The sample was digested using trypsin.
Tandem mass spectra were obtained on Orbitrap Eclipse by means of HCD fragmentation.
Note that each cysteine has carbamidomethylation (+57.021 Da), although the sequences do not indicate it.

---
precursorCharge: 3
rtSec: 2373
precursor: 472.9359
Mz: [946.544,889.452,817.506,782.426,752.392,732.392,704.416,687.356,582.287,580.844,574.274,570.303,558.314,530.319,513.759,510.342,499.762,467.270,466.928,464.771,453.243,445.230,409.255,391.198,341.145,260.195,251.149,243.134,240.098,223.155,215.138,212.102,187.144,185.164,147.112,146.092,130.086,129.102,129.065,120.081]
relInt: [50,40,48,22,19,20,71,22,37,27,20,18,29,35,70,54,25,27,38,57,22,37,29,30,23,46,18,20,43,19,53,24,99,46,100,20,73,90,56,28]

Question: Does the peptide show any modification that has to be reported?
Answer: Negative.

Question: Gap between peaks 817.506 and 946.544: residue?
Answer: The gap equals 129.038 and corresponds to glutamate (E), which has a residue mass of 129.043.

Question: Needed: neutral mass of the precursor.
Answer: 1415.786 Da, calculated as (m/z − 1.00728) × 3.

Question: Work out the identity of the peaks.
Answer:
- 147.112: y1
- 260.195: y2
- 187.144: y3^2
- 510.342: y4
- 704.416: y6
- 817.506: y7
- 409.255: y7^2
- 946.544: y8
- 530.319: y9^2
- 580.844: y10^2
- 129.102: y1-18
- 130.086: y1-17
- 464.771: y8-18^2
- 240.098: b2-17
- 341.145: b3-17
- 453.243: b4-18
- 582.287: b5-18
- 752.392: b7-18
- 889.452: b8-18
- 445.230: b8-18^2
- 513.759: b9-18^2
- 570.303: b10-18^2
- 466.928: p-18^3
- 215.138: internal TI
- 223.155: internal HI-28
- 243.134: internal IE
- 251.149: internal HI

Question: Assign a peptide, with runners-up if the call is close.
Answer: QQTIELGHHILK (confidence 0.99)

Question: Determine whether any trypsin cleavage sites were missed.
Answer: No missed cleavages.

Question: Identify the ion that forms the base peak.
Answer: m/z 147.112 corresponds to y1, i.e. the last residue (K), charge 1+.

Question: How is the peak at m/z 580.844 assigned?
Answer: The identity of the m/z 580.844 peak is y10^2: the last 10 residues (TIELGHHILK), charge 2+.

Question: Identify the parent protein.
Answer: Protein TANC2 (TANC2, Q9HCD6), residues 807 to 818.